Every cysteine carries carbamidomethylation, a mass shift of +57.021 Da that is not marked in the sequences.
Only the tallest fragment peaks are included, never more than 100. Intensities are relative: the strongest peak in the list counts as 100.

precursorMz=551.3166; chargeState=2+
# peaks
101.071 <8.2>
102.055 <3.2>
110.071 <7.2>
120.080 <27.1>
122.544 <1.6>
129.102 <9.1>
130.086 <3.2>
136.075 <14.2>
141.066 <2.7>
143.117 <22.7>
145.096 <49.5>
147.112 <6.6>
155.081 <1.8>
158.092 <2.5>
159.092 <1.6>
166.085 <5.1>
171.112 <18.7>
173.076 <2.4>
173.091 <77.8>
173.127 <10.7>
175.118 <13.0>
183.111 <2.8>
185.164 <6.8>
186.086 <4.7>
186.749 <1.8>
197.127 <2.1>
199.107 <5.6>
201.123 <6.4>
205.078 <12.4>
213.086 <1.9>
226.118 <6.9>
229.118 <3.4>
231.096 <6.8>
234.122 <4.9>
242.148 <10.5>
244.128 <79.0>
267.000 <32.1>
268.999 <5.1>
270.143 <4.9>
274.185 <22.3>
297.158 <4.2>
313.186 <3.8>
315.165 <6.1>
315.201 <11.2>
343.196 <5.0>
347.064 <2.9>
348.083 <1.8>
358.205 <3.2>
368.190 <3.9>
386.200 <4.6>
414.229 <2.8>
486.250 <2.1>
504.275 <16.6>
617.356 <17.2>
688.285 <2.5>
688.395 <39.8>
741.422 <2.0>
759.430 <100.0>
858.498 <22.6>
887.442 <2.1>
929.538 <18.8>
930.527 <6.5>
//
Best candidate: TAAVAALTEVR, probability 99%
Bonds covered: 8 of 10
Stretches of unproven order: T1-A2, T8-E9
Peak annotations:
- 102.055: immonium E
- 143.117: AV-CO internal
- 145.096: a2
- 155.081: b2-H2O
- 158.092: y1-NH3
- 171.112: AV internal
- 173.091: b2
- 175.118: y1
- 201.123: EV-CO internal
- 213.086: TE-H2O internal
- 226.118: b3-H2O
- 229.118: EV internal
- 231.096: TE internal
- 242.148: AAV internal
- 244.128: b3
- 274.185: y2
- 313.186: AAVA internal
- 315.201: a4
- 343.196: b4
- 386.200: y3-NH3
- 414.229: b5
- 504.275: y4
- 617.356: y5
- 688.395: y6
- 741.422: y7-H2O
- 759.430: y7
- 858.498: y8
- 929.538: y9

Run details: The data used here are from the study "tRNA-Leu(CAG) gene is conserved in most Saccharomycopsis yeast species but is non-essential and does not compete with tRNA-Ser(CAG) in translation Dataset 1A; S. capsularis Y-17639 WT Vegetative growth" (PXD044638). Species: Saccharomycopsis capsularis. Experimental condition: strain: NRRL Y-17639; genotype: wild type; material: cells; medium: YPD agar; time: vegetative growth, 3 days. Digestion: trypsin. Instrument: Q Exactive. Fragment m/z values are singly charged equivalents where a charge could be assigned, and as recorded otherwise.